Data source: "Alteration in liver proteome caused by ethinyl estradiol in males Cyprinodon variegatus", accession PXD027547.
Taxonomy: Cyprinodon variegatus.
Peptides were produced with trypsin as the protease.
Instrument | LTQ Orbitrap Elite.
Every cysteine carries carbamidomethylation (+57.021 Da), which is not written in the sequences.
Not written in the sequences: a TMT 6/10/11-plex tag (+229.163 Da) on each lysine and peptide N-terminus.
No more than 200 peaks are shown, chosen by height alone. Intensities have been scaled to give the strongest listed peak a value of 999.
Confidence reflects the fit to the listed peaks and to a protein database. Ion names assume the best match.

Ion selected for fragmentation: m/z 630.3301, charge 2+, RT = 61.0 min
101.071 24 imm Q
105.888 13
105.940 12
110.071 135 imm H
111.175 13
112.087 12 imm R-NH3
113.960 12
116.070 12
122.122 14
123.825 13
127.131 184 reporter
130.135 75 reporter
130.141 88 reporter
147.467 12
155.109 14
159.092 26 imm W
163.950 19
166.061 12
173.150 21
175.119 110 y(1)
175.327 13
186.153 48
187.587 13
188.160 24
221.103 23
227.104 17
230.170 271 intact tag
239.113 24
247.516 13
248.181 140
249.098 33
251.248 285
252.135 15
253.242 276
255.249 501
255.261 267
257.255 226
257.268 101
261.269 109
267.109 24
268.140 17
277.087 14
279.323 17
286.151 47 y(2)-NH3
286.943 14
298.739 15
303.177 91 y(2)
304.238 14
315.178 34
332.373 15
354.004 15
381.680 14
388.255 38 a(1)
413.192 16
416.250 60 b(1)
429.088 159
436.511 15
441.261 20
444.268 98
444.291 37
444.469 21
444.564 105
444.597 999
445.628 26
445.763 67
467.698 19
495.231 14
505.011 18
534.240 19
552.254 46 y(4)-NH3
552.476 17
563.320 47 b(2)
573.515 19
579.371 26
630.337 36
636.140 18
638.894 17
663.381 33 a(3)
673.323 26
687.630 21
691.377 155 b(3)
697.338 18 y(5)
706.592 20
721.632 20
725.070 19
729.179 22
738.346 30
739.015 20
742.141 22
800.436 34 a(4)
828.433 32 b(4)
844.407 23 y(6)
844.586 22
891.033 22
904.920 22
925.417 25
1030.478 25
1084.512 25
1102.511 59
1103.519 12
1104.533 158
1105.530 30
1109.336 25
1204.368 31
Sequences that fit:
* WFQHEQR, probability 90%
Modifications: only the fixed ones
Calculated monoisotopic mass: 1258.6410 Da
Share of listed intensity explained: 24%
Protein match: Glutathione S-transferase rho (A0A3Q2E7S7)
Location: 212-218
Observed mass: 1258.646 Da